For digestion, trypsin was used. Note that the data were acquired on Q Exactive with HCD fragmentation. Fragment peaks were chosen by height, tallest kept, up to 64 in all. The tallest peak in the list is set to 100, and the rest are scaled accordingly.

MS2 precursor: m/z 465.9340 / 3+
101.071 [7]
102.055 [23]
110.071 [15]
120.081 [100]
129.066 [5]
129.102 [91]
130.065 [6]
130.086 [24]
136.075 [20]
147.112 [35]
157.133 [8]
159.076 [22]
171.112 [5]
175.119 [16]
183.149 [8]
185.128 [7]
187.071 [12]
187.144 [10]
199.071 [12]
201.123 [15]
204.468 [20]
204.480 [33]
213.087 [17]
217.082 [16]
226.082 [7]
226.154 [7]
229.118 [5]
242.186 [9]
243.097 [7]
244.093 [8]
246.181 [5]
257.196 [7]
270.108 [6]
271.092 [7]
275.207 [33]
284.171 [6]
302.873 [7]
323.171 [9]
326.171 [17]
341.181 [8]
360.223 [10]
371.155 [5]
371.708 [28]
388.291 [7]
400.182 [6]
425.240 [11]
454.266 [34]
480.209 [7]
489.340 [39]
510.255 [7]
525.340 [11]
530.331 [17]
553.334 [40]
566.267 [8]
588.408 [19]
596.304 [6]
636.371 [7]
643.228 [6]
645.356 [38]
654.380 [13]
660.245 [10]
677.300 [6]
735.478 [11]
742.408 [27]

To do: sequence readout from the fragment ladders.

In neutral form, the 3+ precursor at m/z 465.9340 has a mass of 1394.780 Da.

y series (read from the C-terminus; start 19.018, water plus a proton):
y1 147.112: +128.094 = K
y2 246.181: +99.069 = V
y3 360.223: +114.042 = N
y5 530.331: +170.108 = a gap, perhaps A + V, or G + L/I
y6 645.356: +115.025 = a gap consistent with D
y7 742.408: +97.052 = P
The whole peptide (MH+) lies 653.38 above the last y ion, matching an unassigned stretch

The b ladder begins at 1.007 (a proton) and is read from the N-terminus:
b2 226.154: +225.147 = a gap, perhaps K + P
b3 341.181: +115.027 = D
b4 454.266: +113.085 = L/I
b5 553.334: +99.068 = V
b6 654.380: +101.046 = T

Reading, N- to C-terminus: (225.147 Da)DLVTP(115.025 Da)(170.108 Da)NVK (unresolved stretches are given as masses). Leu and Ile weigh the same, so both are written L.

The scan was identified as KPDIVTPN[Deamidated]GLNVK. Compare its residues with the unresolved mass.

KP accounts for the 225.147 gap (calc. 225.148).
N[Deamidated] accounts for the 115.025 gap (calc. 115.027).
GL accounts for the 170.108 gap (calc. 170.106).
The peptide's calculated mass is 1394.777 Da.

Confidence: 0.99
Interpreted peaks: y1-H2O 129.102 | y1-NH3 130.086 | y1 147.112 | b2 226.154 | y2 246.181 | int(PN[Deamidated]G) 270.108 | b3-H2O 323.171 | int(PDI) 326.171 | b3 341.181 | y3 360.223 | int(TPN[Deamidated]G) 371.155 | y7++ 371.708 | int(N[Deamidated]GLN) 400.182 | int(PDIV) 425.240 | b4 454.266 | a5 525.340 | y5 530.331 | b5 553.334 | int(PN[Deamidated]GLNV) 596.304 | b6-H2O 636.371 | y6 645.356 | b6 654.380 | y7 742.408